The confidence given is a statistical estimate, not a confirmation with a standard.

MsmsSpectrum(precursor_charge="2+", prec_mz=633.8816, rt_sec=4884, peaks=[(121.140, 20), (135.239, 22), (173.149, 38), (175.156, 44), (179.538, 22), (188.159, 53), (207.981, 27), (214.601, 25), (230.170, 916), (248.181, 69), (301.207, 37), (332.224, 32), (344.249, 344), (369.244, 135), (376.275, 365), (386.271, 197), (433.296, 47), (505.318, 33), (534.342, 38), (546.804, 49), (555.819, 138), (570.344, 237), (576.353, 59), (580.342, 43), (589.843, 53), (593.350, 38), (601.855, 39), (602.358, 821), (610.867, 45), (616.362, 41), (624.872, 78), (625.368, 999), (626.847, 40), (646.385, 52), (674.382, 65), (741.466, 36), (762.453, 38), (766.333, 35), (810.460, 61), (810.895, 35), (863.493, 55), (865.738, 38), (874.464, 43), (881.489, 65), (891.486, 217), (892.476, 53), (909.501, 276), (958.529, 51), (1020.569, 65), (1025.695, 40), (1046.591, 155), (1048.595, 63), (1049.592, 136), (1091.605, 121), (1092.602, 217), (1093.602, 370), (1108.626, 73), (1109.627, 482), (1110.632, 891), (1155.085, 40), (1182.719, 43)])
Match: (tmt)-RASFAEK(tmt) [95%]
Elemental formula: C51[13C]8H97N13[15N]2O15 | Theoretical neutral mass: 1265.7498 Da | Backbone bonds with an ion: 5 of 6 | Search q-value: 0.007 | Source protein: Plectin (PLEC, Q15149) | Location: 1719-1725 | Protein's organism: Homo sapiens | Order not fixed by the main ion series: S3-F4
Peak assignments: 376.275 = y1 +K(tmt); 505.318 = y2 +E; 576.353 = y3 +A; 810.460 = y5 +SF; 881.489 = y6 +A; 386.271 = b1 +(tmt)-R; 762.453 = b5; 891.486 = b6 +E; 863.493 = y6-H2O; 674.382 = b4-NH3; 874.464 = b6-NH3; 624.872 = precursor-H2O^2; 625.368 = precursor-NH3^2; 230.170 = whole tag

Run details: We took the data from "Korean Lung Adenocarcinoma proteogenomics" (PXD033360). Source species: Homo sapiens. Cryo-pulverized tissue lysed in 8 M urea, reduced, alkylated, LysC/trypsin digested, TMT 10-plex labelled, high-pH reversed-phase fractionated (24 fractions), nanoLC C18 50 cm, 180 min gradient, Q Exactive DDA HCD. Conditions of this sample: material: lung tissue; clinical group: never-smoker lung adenocarcinoma without EGFR or ALK alteration; extract: tryptic peptides, high-pH reversed-phase fraction, global proteome; fraction: 4. Proteolysis: trypsin. The peptide ions were fragmented by HCD; the mass spectrometer was Q Exactive.